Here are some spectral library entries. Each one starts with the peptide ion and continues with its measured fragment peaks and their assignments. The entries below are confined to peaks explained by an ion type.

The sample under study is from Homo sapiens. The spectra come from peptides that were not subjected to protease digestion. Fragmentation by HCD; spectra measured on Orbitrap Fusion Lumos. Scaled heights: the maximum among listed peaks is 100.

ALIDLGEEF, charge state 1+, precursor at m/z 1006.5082
120.081: 7 "imm. F" / 157.134: 48 "a(2)" / 166.086: 12 "y(1)" / 185.128: 71 "b(2)" / 277.118: 32 "y(2)-18"
286.140: 26 "int DLG" / 295.128: 10 "y(2)" / 298.104: 8 "int GEE-18" / 298.212: 17 "b(3)" / 300.155: 73 "int LGE"
316.113: 30 "int GEE" / 342.202: 39 "int LID" / 385.244: 8 "a(4)" / 395.229: 5 "b(4)-18" / 399.224: 7 "int IDLG"
413.239: 100 "b(4)" / 415.182: 24 "int DLGE" / 429.198: 12 "int LGEE" / 463.182: 8 "y(4)-18" / 498.328: 14 "a(5)"
526.324: 7 "b(5)" / 583.349: 5 "b(6)" / 594.276: 6 "y(5)"
Certainty: secure

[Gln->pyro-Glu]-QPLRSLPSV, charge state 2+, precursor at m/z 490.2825
118.086: 10 "y(1)" / 157.097: 5 "int PS-28" / 185.092: 17 "int PS" / 205.118: 5 "y(2)" / 211.144: 3 "int PL"
274.153: 3 "b(5)-18^2" / 283.158: 3 "b(5)^2" / 284.160: 9 "y(3)-18" / 302.171: 42 "y(3)" / 478.277: 4 "b(4)"
537.313: 3 "a(5)" / 547.298: 5 "b(5)-18" / 565.309: 34 "b(5)" / 650.398: 50 "a(6)" / 658.388: 3 "y(6)"
678.393: 100 "b(6)" / 834.486: 8 "a(8)" / 844.468: 9 "b(8)-18" / 862.479: 20 "b(8)"
Certainty: secure

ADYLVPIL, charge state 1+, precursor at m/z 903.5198
136.076: 37 "imm. Y" / 183.149: 38 "int PI-28" / 185.165: 2 "int LV-28" / 187.071: 1 "b(2)" / 197.129: 2 "int VP"
211.144: 40 "int PI" / 213.160: 4 "int LV" / 245.186: 5 "y(2)" / 249.160: 10 "int YL-28" / 251.102: 2 "int DY-28"
277.155: 13 "int YL" / 279.097: 5 "int DY" / 322.140: 3 "a(3)" / 324.228: 2 "y(3)-18" / 342.239: 36 "y(3)"
350.134: 100 "b(3)" / 376.223: 3 "int YLV" / 392.181: 10 "int DYL" / 435.224: 20 "a(4)" / 441.308: 3 "y(4)"
463.219: 28 "b(4)" / 534.292: 2 "a(5)" / 562.287: 4 "b(5)"
Certainty: secure

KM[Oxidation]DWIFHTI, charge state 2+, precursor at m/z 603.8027
110.071: 64 "imm. H" / 120.081: 100 "imm. F" / 233.150: 25 "y(2)" / 352.197: 27 "y(3)-18" / 370.208: 22 "y(3)"
487.731: 19 "b(7)^2" / 538.260: 19 "b(8)^2" / 571.801: 13 "precursor-64^2" / 594.799: 38 "precursor-18^2" / 690.328: 15 "b(5)"
837.390: 48 "b(6)" / 910.456: 13 "b(7)-64" / 1078.504: 16 "y(8)"
Certainty: probable
Not ruled out: KDM[Oxidation]WIFHTI [outside chance]

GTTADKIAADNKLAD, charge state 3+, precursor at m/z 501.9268
131.082: 72 "a(2)" / 134.045: 60 "y(1)" / 141.066: 27 "b(2)-18" / 159.076: 69 "b(2)" / 205.082: 26 "y(2)"
242.114: 35 "b(3)-18" / 258.108: 26 "int AAD" / 495.925: 25 "precursor-18^3" / 542.292: 47 "y(5)-18" / 560.303: 41 "y(5)"
622.827: 58 "y(12)^2" / 673.350: 100 "y(13)^2" / 675.329: 69 "y(6)" / 687.366: 25 "b(7)" / 746.365: 82 "y(7)"
817.405: 72 "y(8)" / 930.491: 25 "y(9)"
Certainty: secure

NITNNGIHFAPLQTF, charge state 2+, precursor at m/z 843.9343
110.071: 16 "imm. H" / 120.081: 44 "imm. F" / 166.086: 31 "y(1)" / 183.149: 14 "int PL-28" / 200.139: 100 "a(2)"
211.144: 13 "int PL" / 212.103: 15 "int QT-18" / 215.139: 11 "int IT" / 216.098: 8 "int TN" / 228.134: 40 "b(2)"
230.113: 9 "int QT" / 267.133: 36 "y(2)" / 329.182: 14 "b(3)" / 339.202: 43 "int PLQ" / 377.183: 16 "y(3)-18"
395.192: 8 "y(3)" / 440.250: 9 "int PLQT" / 590.302: 11 "b(11)^2" / 605.330: 24 "y(5)" / 710.342: 11 "b(7)-17"
847.407: 11 "b(8)-17" / 864.431: 27 "b(8)" / 983.505: 21 "a(9)" / 994.475: 17 "b(9)-17" / 1011.499: 36 "b(9)"
1054.544: 11 "a(10)" / 1065.517: 31 "b(10)-17" / 1082.536: 69 "b(10)" / 1292.673: 27 "b(12)" / 1420.729: 14 "b(13)"
1421.739: 15 "b(13)+i" / 1459.730: 15 "y(13)"
Certainty: secure